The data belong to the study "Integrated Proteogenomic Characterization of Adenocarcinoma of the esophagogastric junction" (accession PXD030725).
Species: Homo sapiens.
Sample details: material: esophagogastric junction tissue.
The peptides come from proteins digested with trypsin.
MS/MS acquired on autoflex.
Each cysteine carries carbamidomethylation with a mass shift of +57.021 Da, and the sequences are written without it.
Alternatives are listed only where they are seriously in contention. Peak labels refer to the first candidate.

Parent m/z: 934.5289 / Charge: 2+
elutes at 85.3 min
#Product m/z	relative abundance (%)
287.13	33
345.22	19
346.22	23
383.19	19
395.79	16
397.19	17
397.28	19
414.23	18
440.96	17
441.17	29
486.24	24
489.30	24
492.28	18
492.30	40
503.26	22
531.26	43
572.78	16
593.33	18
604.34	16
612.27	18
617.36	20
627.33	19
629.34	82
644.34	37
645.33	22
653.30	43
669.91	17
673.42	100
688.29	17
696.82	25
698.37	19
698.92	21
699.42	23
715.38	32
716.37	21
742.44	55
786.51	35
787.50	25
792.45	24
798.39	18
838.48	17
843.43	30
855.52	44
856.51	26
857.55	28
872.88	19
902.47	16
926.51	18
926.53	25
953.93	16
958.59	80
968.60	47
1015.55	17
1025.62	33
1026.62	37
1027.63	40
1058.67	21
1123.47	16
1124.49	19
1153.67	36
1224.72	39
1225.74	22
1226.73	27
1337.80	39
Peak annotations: 345.22 is y3+, 397.28 is GLIL internal, 492.30 is y4+, 531.26 is b5+, 604.34 is y11-NH3++, 627.33 is b6-NH3+, 629.34 is y5+, 644.34 is b6+, 715.38 is b7+, 742.44 is y6+, 838.48 is y7-NH3+, 843.43 is b8+, 855.52 is y7+, 968.60 is y8+, 1025.62 is y9+, 1026.62 is y9+ isotope, 1027.63 is y9+ 2nd isotope, 1153.67 is y10+, 1224.72 is y11+, 1337.80 is y12+
Ranked matches: {"TGQMLLAQGLILHFLGR": 0.99}
PTMs: none
Chemical formula: C85H142N24O21S
Monoisotopic mass: 1867.0502 Da
Share of listed intensity explained: 40%
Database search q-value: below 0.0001
Source protein: Cysteine protease ATG4C (ATG4C, Q96DT6)
Order taken from the database: T1-L5, L15-R17